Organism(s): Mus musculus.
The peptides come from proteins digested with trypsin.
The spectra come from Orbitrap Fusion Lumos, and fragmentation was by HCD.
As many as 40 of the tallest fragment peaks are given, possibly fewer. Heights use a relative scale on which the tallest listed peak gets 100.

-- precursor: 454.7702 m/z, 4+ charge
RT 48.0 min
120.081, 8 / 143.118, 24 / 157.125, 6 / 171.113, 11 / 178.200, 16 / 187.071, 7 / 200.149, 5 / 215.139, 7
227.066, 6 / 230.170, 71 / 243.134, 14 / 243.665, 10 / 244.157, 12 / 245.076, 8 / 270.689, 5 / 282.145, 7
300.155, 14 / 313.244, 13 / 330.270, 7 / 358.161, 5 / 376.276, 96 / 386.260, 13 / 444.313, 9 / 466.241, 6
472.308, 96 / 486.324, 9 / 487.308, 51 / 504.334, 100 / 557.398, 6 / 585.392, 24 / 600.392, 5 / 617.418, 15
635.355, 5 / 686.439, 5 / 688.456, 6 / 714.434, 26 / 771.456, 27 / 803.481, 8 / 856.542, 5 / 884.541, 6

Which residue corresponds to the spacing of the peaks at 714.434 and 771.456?
Peak-to-peak difference 57.022; matches glycine (G), residue mass 57.021.

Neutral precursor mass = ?
1815.052 Da [(m/z − 1.00728) × 4].

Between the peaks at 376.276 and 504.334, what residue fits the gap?
The gap is 128.058, which matches glutamine (Q), residue mass 128.059.

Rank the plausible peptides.
NK(tmt)LEGLEDALQK(tmt) [0.99]

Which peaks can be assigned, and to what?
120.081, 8 n/a / 143.118, 24 int(GL-CO) / 157.125, 6 n/a / 171.113, 11 int(GL) / 178.200, 16 n/a / 187.071, 7 int(EG) / 200.149, 5 n/a / 215.139, 7 int(LE-CO)
227.066, 6 int(ED-H2O) / 230.170, 71 tag ion / 243.134, 14 int(LE) / 243.665, 10 n/a / 244.157, 12 y2-NH3++ / 245.076, 8 int(ED) / 270.689, 5 n/a / 282.145, 7 int(LEG-H2O)
300.155, 14 int(LEG) / 313.244, 13 n/a / 330.270, 7 n/a / 358.161, 5 int(LED) / 376.276, 96 y1 / 386.260, 13 n/a / 444.313, 9 a2 / 466.241, 6 n/a
472.308, 96 b2 / 486.324, 9 y2-H2O / 487.308, 51 y2-NH3 / 504.334, 100 y2 / 557.398, 6 a3 / 585.392, 24 b3 / 600.392, 5 y3-NH3 / 617.418, 15 y3
635.355, 5 n/a / 686.439, 5 a4 / 688.456, 6 y4 / 714.434, 26 b4 / 771.456, 27 b5 / 803.481, 8 y5 / 856.542, 5 a6 / 884.541, 6 b6

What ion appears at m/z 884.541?
m/z 884.541, ion b6, the first 6 residues (NKLEGL), charge 1+.

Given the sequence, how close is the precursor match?
Referenced to the computed m/z of 454.7700, the error is +0.5 ppm.

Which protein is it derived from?
Keratin, type II cytoskeletal 6A (KRT6A, P02538, Homo sapiens), residues 425 to 436 (other genes whose proteins hold it: 1).

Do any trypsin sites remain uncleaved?
1 left uncut: after K2.